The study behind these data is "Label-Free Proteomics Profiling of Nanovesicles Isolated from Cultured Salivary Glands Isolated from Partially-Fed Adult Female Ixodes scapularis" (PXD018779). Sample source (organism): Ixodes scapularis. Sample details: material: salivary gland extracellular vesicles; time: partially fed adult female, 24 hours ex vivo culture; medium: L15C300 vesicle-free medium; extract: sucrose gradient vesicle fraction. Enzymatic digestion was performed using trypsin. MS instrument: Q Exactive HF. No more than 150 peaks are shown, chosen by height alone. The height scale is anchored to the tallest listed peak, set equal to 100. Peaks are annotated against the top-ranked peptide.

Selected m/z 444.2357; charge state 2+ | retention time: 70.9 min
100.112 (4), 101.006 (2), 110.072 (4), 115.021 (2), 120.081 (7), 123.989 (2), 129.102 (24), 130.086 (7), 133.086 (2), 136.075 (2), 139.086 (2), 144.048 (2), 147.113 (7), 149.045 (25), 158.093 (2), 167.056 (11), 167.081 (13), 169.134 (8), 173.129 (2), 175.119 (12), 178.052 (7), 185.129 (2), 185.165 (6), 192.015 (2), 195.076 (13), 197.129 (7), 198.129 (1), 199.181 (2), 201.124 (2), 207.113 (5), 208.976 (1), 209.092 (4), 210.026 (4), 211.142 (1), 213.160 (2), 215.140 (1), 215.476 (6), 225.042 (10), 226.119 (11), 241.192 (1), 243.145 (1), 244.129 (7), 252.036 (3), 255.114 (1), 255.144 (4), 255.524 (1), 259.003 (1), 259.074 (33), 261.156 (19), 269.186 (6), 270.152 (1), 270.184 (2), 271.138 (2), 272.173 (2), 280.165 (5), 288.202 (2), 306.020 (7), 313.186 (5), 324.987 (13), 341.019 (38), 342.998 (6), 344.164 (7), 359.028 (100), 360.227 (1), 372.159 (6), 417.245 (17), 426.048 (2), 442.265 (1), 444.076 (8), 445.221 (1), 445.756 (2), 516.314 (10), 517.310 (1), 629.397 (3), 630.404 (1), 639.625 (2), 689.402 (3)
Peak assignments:
129.102: y(1)-18
130.086: y(1)-17
147.113: y(1)
195.076: b(2)-64
243.145: y(2)-18
244.129: y(2)-17
259.074: b(2)
261.156: y(2)
270.184: internal IVG
271.138: internal GVN
344.164: a(3)
360.227: y(3)
372.159: b(3)
417.245: y(4)
516.314: y(5)
629.397: y(6)
630.404: y(6) 13C
Peptide call: [Gln->pyro-Glu]-QM[Oxidation]IVGVNK (99%)
PTMs: cyclisation to pyroglutamate on the N-terminus and oxidation on M2; Theoretical neutral mass: 886.4582 Da; Mass error: -1.6 ppm; Share of listed intensity explained: 29%; Cleavages seen: 6 of 7; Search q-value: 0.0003; Order taken from the database: Q1-M2